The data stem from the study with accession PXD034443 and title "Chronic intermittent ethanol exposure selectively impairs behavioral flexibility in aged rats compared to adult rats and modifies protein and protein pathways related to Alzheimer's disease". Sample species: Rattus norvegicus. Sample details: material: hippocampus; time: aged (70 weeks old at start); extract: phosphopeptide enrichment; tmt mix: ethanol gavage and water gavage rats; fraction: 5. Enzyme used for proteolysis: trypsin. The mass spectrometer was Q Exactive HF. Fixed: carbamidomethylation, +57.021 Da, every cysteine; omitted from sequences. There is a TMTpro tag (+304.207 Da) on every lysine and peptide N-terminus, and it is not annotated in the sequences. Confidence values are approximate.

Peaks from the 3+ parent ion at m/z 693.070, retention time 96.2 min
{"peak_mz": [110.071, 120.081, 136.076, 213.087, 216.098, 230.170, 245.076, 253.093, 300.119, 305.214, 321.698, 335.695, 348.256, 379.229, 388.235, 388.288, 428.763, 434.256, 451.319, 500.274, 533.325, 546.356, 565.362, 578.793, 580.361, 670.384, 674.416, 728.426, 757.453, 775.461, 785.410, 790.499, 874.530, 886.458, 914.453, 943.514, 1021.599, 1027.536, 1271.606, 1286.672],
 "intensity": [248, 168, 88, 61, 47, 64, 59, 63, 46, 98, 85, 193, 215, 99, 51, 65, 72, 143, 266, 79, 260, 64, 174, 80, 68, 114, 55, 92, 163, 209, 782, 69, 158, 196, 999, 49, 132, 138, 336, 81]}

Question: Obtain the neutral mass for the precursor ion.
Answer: The m/z less the proton mass (1.00728), all multiplied by 3, is 2076.188 Da.

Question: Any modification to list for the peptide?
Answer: The answer is no.

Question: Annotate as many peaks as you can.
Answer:
immonium F 120.081
immonium Y 136.076
tag ion 305.214
y1 451.319
b2 546.356
y2 565.362
b4 674.416
y3 728.426
b5-H2O 757.453
b5 775.461
b6 874.530
y5 943.514
b7 1021.599

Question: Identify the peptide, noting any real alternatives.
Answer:
1) LQAGTVFINTYNK	very strong

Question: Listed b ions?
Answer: b2, b4, b5, b6 and b7.

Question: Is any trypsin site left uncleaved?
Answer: No missed cleavages.

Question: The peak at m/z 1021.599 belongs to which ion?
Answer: m/z 1021.599 is due to b7, that is, the first 7 residues (LQAGTVF), charge 1+.